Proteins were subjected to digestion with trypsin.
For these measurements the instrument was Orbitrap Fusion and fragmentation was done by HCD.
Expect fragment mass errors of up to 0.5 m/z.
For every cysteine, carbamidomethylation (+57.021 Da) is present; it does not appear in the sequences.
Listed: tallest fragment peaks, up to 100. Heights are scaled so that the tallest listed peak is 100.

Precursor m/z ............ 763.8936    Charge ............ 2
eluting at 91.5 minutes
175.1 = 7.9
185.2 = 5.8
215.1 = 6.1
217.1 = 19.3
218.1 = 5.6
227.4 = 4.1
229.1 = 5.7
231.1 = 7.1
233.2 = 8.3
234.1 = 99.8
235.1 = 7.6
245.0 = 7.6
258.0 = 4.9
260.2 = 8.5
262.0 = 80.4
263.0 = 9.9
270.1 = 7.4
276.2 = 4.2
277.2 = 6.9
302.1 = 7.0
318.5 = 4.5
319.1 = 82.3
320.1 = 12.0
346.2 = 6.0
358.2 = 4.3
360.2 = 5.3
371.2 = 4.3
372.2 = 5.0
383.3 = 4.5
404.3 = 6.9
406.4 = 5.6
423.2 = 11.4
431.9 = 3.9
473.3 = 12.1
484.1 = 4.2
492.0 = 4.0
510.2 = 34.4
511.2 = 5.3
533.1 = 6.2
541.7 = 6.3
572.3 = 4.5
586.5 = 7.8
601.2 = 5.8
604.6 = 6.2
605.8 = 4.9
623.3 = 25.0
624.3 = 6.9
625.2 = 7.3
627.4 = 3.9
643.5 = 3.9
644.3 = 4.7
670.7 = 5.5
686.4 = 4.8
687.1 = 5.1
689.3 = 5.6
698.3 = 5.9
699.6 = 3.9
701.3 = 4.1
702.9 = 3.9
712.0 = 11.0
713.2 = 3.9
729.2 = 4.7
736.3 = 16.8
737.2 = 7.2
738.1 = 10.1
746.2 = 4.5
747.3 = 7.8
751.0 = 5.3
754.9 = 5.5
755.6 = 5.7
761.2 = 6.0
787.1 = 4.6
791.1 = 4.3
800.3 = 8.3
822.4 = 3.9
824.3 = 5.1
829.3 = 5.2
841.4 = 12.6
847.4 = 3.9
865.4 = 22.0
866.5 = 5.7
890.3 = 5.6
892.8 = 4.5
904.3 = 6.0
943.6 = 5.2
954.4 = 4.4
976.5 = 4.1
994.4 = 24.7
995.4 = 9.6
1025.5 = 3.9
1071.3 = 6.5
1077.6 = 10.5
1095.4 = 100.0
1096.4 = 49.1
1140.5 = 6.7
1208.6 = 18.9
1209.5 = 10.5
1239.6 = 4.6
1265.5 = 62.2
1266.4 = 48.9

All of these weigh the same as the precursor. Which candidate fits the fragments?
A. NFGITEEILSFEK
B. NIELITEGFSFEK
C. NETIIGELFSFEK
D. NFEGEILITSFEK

A = NFGITEEILSFEK. b and y ions that find a matching peak: 17 for A, 3 for B, 3 for C and 5 for D.

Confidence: 0.99
Peak labels: 234.1 -> a2, 245.0 -> b2-NH3, 258.0 -> y2-H2O, 262.0 -> b2, 276.2 -> y2, 302.1 -> b3-NH3, 319.1 -> b3, 423.2 -> y3, 510.2 -> y4, 511.2 -> y4 13C, 533.1 -> b5, 623.3 -> y5, 624.3 -> y5 13C, 644.3 -> b6-H2O, 736.3 -> y6, 737.2 -> y6 13C, 847.4 -> y7-H2O, 865.4 -> y7, 866.5 -> y7 13C, 904.3 -> b8, 976.5 -> y8-H2O, 994.4 -> y8, 995.4 -> y8 13C, 1077.6 -> y9-H2O, 1095.4 -> y9, 1096.4 -> y9 13C, 1208.6 -> y10, 1209.5 -> y10 13C, 1265.5 -> y11, 1266.4 -> y11 13C